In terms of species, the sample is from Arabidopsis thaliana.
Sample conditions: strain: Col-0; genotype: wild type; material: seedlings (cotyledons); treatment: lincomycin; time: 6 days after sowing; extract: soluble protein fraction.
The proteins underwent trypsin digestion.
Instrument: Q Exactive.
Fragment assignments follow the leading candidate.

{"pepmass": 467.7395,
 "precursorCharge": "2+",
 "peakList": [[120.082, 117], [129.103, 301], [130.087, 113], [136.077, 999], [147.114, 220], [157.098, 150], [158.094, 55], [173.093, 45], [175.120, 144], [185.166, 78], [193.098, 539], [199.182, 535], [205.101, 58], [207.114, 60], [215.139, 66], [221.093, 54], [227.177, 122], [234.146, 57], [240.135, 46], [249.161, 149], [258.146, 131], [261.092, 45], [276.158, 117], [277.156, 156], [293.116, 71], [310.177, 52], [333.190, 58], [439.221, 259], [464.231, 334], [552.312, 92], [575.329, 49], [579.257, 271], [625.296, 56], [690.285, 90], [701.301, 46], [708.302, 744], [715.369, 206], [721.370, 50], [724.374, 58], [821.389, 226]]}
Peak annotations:
175.120  y1
333.190  y3
464.231  y4
579.257  y5
708.302  y6
821.389  y7
227.177  b2
158.094  y1-NH3
690.285  y6-H2O
199.182  a2
Rank 1: LLEDMASR, 0.99
Mods: none | Chemical formula: C38H67N11O14S | Theoretical neutral mass: 933.4590 Da | Matched intensity: 37% | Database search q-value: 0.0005 | Neutral mass: 933.464 Da